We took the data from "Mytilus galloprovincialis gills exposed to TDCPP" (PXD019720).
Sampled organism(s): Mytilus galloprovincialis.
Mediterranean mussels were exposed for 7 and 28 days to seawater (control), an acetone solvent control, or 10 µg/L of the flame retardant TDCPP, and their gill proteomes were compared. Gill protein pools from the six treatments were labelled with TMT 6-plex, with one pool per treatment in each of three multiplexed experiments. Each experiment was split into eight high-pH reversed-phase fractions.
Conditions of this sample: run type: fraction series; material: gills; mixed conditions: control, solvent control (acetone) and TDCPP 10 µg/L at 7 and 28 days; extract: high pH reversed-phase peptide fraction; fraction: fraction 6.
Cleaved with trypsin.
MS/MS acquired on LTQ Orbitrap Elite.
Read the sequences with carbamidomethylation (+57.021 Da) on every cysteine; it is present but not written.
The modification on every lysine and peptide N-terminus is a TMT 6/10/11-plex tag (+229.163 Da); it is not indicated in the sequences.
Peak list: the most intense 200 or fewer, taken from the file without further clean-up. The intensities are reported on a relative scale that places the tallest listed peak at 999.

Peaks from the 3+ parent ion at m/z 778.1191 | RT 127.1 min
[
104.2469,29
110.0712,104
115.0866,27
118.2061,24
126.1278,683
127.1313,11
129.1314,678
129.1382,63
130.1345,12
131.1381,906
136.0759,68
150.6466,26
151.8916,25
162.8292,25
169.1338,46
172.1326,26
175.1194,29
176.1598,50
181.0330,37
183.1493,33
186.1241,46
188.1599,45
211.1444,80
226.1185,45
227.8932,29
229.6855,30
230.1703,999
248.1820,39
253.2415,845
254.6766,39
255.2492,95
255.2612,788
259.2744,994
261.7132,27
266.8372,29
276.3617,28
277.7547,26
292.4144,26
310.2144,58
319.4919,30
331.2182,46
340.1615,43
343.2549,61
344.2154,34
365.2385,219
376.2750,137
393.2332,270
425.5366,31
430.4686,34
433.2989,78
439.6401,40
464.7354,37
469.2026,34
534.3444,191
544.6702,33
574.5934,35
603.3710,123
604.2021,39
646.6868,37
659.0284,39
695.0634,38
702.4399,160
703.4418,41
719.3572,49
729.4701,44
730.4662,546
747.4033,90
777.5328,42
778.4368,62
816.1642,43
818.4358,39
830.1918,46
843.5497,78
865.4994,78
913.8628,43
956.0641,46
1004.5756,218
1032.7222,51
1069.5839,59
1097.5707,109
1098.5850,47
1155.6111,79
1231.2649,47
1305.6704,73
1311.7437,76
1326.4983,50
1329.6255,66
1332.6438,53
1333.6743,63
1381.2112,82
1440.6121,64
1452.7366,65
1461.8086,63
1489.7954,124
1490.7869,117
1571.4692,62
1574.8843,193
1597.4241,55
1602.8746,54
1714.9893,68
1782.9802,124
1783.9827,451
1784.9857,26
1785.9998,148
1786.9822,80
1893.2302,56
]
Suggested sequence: YPLVYRPQNEIPVTGK
Chance of being right: 0.99
Modified residues: only the fixed ones; Elemental formula: C103[13C]8H176N24[15N]2O28; Precursor error: -0.1 ppm; Share of listed intensity explained: 48%; Backbone bonds with an ion: 10 of 15; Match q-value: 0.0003; Source protein: Calponin-homology (CH) domain-containing protein (MGAL_10B049291, A0A8B6DES3); Protein positions: 2398-2413; Observed mass: 2331.335 Da; Residues whose order the peaks leave open: P2-L3, P7-E10, P12-V13
Matched peaks: 126.1278 (tag reporter); 127.1313 (tag reporter); 129.1314 (tag reporter); 129.1382 (tag reporter); 130.1345 (tag reporter); 131.1381 (tag reporter); 136.0759 (imm(Y)); 230.1703 (cleaved tag); 310.2144 (internal PLV); 340.1615 (internal PQN); 365.2385 (a1); 376.2750 (y1); 393.2332 (b1); 433.2989 (y2); 469.2026 (internal PQNE); 534.3444 (y3); 603.3710 (b3); 702.4399 (b4); 703.4418 (b4 iso1); 730.4662 (y5); 843.5497 (y6); 865.4994 (b5); 1004.5756 (b6-NH3); 1311.7437 (y10); 1461.8086 (a10); 1489.7954 (b10); 1490.7869 (b10 iso1); 1574.8843 (a11); 1602.8746 (b11)